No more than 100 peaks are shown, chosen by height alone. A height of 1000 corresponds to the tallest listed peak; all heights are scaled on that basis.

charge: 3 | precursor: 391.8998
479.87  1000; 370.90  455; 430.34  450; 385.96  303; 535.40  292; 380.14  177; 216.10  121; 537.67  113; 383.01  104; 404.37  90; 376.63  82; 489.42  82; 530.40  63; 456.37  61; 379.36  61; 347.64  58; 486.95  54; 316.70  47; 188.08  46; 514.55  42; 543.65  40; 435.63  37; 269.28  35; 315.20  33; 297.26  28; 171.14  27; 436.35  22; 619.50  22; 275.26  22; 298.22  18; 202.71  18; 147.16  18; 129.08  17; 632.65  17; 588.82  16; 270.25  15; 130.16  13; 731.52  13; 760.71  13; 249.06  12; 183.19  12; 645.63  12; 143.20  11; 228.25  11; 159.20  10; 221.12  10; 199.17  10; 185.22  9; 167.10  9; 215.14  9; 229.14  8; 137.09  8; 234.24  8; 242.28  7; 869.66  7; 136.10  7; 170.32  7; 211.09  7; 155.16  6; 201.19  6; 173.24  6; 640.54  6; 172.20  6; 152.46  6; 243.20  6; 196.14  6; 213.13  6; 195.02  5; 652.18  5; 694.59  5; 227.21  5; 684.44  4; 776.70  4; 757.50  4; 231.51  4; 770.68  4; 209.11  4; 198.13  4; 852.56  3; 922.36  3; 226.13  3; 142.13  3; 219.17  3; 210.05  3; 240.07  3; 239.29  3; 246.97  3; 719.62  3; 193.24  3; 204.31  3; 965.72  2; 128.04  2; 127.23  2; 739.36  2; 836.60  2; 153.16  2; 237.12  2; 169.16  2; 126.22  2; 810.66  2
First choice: NTVVKVEGISK [near certain, 99%]
Monoisotopic mass: 1172.6765 Da | Source protein: Large ribosomal subunit protein uL6 (rplF, A6QJ77) | Residues: 128-138 | Neutral mass: 1172.678 Da
Peaks accounted for: 188.08: a2, 216.10: b2, 297.26: b3-H2O, 315.20: b3, 316.70: y6 2+, 376.63: b7-H2O 2+, 404.37: y4, 430.34: y8 2+, 479.87: y9 2+, 514.55: b10 2+, 530.40: y10 2+

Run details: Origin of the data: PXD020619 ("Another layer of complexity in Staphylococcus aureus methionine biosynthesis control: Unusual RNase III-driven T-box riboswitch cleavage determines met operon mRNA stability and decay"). Sample species: Staphylococcus aureus subsp. aureus str. Newman. Sample details: strain: Newman; material: cells; medium: chemically defined medium without methionine; treatment: methionine addition after methionine deprivation; dose: 10 mM methionine. The sample was digested using trypsin. MS2 resolution: low (0.5 m/z tolerance).